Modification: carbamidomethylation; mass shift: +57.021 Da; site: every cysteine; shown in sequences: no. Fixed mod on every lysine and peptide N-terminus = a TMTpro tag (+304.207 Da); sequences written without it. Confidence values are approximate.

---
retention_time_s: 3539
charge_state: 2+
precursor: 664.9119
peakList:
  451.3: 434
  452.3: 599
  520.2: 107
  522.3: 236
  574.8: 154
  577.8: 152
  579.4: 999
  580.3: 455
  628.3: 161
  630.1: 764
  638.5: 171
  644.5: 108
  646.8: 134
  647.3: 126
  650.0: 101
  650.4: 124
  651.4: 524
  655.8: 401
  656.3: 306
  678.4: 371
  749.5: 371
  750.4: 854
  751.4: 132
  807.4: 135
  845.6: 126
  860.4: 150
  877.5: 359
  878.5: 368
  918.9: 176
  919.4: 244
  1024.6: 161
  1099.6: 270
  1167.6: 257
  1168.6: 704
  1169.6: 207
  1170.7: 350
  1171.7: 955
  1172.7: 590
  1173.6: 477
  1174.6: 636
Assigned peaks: 451.3 is y1+ +K, 522.3 is y2+ +A, 579.4 is y3+ +G, 678.4 is y4+ +V, 749.5 is y5+ +A, 877.5 is y6+ +Q, 452.3 is b1+ +F, 651.4 is b3+ +QA, 750.4 is b4+ +V, 807.4 is b5+ +G, 878.5 is b6+ +A, 860.4 is b6-H2O+ or y6-NH3+, 655.8 is precursor-H2O++, 751.4 is b4+ M+1
Possible sequences:
1. FQAVGAK, almost certain, 99%
Elemental formula: C49[13C]14H103N11[15N]4O15 | Theoretical neutral mass: 1327.8109 Da | Explained intensity: 43% | Bonds covered: 6 of 6 | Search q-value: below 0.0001 | Taxon: Streptomyces formicae | Residues whose order the peaks leave open: none

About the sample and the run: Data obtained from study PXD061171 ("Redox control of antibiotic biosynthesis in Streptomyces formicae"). Sample species: Streptomyces formicae. Sample conditions: material: whole-cell biomass; medium: SFM agar; time: 5 days growth. Peptides were generated by digestion with trypsin. Setup: Orbitrap Eclipse, CID. Low-resolution MS/MS; allow 0.5 m/z on fragment masses.